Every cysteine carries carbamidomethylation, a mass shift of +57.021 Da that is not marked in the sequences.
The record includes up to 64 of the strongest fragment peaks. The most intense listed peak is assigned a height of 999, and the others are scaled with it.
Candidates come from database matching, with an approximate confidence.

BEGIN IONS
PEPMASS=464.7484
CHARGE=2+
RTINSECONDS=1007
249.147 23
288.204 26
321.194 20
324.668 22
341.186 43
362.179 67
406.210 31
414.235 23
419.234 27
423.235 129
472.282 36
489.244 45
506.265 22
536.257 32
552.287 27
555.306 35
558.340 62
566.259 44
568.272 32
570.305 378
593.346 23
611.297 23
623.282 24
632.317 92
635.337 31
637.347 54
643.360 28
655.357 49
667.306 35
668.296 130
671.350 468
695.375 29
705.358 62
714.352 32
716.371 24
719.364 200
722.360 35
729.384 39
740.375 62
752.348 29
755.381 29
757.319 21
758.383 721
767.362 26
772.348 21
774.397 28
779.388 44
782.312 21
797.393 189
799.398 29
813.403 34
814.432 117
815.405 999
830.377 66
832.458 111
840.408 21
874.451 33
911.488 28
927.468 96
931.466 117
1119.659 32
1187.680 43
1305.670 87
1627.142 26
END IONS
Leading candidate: LGSTFTFR, almost certain
Modified residues: none; Precursor mass error: +0.9 ppm; Bond coverage: 5 of 7; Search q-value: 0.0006; Protein: Kinesin-like protein KIF1A (Kif1a, P33173); Protein positions: 995-1002; Protein's organism: Mus musculus; Neutral mass: 927.482 Da
Assignments:
  341.19 b4-H2O
  406.21 y3-NH3
  423.24 y3
  506.27 b5
  570.31 y4
  671.35 y5
  740.38 y6-H2O
  758.38 y6
  797.39 y7-H2O
  815.41 y7

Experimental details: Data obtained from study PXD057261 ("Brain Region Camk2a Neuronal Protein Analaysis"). Sample origin: Mus musculus. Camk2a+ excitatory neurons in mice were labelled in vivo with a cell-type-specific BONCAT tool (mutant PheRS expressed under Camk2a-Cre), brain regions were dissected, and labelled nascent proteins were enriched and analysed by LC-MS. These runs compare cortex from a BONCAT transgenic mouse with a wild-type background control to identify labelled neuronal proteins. Conditions of this sample: extract: BONCAT-labelled protein enrichment (DBCO beads). The enzyme used for digestion was trypsin. Source instrument: timsTOF Pro.